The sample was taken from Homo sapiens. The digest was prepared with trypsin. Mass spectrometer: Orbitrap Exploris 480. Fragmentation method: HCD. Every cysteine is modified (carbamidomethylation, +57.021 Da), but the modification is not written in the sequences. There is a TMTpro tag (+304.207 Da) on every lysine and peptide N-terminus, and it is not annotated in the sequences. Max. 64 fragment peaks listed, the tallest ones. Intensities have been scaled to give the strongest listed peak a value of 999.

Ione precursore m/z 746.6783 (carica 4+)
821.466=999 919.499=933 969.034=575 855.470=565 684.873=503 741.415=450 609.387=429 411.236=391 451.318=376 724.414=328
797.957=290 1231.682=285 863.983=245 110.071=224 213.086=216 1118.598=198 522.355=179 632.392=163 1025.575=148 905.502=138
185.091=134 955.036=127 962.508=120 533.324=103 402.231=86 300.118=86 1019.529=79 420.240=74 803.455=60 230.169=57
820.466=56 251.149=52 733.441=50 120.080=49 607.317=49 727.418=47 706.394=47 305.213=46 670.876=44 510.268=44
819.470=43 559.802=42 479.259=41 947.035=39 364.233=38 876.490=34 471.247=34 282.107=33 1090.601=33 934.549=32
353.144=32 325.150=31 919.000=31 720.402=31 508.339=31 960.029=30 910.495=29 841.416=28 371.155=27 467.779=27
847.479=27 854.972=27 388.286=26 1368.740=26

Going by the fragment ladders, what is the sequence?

Taking the precursor at m/z 746.6783 with its charge of 4+, we get a neutral mass of 2982.684 Da.

y fragments, read from the C-terminus, starting with one water and one proton (19.018):
y1 451.318: +432.300 = K(+304.21)
y2 522.355: +71.037 = A
y3 609.387: +87.032 = S
y4 724.414: +115.027 = D
y5 821.466: +97.052 = P
y6 934.549: +113.083 = L/I
Step from the last y ion to MH+: 2049.14 = a gap that this step does not resolve

b series, read from the N-terminus, starting from a proton (1.007):
b1 420.240: +419.233 = D with the terminal +304.21
b2 533.324: +113.084 = L/I
b3 632.392: +99.068 = V
b4 733.441: +101.049 = T
b5 847.479: +114.038 = N
b6 962.508: +115.029 = maybe D
b7 1019.529: +57.021 = G
b8 1118.598: +99.069 = V
b9 1231.682: +113.084 = L/I
b10 1368.740: +137.058 = H

Across the two ladders, b 1368.740 to the complement of y 934.549: 681.41 = a gap that this step does not resolve

Putting the steps together: DLVTN{115.029}GVLH{681.41}LPDSAK. This is not a full sequence. L = Leu or Ile.

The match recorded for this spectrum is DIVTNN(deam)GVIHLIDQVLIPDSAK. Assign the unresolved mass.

115.029 = N(deam) (calculated 115.027)
681.41 = LIDQVL (calculated 681.406)
Its calculated mass is 2982.689 Da, and the precursor gives 2982.684.

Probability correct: 0.98
Fragment matches: 110.071: H immonium | 185.091: int(PD-CO) | 213.086: int(PD) | 251.149: int(IH) | 282.107: int(PDS-H2O) | 300.118: int(PDS) | 305.213: whole tag | 364.233: int(IHL) | 371.155: int(PDSA) | 402.231: y5-H2O 2+ | 411.236: y5 2+ | 420.240: b1 | 451.318: y1 | 467.779: y6 2+ | 479.259: int(HLID) | 522.355: y2 | 533.324: b2 | 609.387: y3 | 632.392: b3 | 684.873: b10 2+ | 724.414: y4 | 733.441: b4 | 741.415: b11 2+ | 797.957: b12 2+ | 803.455: y5-H2O | 821.466: y5 | 847.479: b5 | 855.470: b13 2+ | 910.495: b14-H2O 2+ | 919.499: b14 2+ | 934.549: y6 | 960.029: b15-H2O 2+ | 962.508: b6 | 969.034: b15 2+ | 1019.529: b7 | 1025.575: b16 2+ | 1090.601: a8 | 1118.598: b8 | 1231.682: b9 | 1368.740: b10